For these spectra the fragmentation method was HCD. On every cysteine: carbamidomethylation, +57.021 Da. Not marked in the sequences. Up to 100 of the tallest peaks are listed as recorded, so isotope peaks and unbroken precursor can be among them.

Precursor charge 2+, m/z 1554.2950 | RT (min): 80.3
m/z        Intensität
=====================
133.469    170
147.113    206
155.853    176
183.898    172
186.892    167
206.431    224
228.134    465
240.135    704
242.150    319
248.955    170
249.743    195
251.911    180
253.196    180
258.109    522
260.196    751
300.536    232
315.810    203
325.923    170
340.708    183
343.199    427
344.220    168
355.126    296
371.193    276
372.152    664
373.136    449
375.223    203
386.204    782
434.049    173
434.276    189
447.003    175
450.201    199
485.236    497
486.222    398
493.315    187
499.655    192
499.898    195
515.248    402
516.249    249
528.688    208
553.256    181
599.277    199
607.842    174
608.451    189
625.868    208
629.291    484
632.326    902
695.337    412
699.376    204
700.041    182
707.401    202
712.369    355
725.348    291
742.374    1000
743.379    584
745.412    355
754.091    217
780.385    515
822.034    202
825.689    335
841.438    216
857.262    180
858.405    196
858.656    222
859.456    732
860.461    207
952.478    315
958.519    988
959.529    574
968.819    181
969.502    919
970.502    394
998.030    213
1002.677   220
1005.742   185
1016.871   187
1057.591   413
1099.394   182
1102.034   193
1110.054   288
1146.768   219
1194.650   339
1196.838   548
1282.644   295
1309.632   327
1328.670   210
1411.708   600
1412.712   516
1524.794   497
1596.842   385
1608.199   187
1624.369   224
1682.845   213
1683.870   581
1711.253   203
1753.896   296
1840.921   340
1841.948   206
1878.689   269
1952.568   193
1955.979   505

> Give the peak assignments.
147.11 y1; 240.14 b2-H2O; 242.15 internal AIG; 258.11 internal GAE; 260.20 y2; 343.20 internal ASAI; 371.19 internal IQE; 372.15 internal QEN; 373.14 internal GAED; 375.22 y3; 386.20 b3; 485.24 internal IQEN; 515.25 b4; 516.25 b4 M+1; 629.29 b5; 632.33 y6; 725.35 b6-NH3; 742.37 b6; 743.38 b6 M+1; 745.41 y7; 841.44 y8-H2O; 859.46 y8; 860.46 y8 M+1; 952.48 b8-NH3; 958.52 y9; 959.53 y9 M+1; 969.50 b8; 970.50 b8 M+1; 1057.59 y10; 1194.65 y11; 1411.71 y13; 1412.71 y13 M+1; 1524.79 y14; 1682.85 y16; 1753.90 b17; 1840.92 y18

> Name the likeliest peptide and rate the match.
(carb)-TIQENLNLALNSASAIGCHVVNIGAEDLK
Match confidence: 99%

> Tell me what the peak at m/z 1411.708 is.
The ion at m/z 1411.708 is y13, corresponding to the last 13 residues (GCHVVNIGAEDLK), charge 1+.

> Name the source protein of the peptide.
Plastin-2 (LCP1, P13796), residues 189 to 217.

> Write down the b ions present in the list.
b3, b4, b5, b6, b8 and b17.